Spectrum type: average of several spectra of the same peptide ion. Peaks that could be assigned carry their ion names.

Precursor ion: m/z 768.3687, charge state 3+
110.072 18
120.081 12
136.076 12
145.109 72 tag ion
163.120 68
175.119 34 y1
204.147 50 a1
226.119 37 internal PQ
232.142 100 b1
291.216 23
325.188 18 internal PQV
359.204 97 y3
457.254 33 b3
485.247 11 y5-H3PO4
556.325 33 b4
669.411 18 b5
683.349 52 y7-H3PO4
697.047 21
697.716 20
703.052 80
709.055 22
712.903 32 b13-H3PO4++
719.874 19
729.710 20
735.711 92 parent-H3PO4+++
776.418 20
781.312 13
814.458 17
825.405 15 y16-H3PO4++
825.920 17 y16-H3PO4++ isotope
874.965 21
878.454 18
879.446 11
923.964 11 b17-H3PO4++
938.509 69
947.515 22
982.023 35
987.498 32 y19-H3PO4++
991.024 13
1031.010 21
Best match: [iTRAQ4plex]-SPQVLSSSLGVRS[Phospho]PTGS[Phospho]PSR
Assignment confidence: 75%
Other possibilities: another sequence or form, probability 25%

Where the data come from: The biological material was derived from Mus musculus. The experiment used HCD for fragmentation.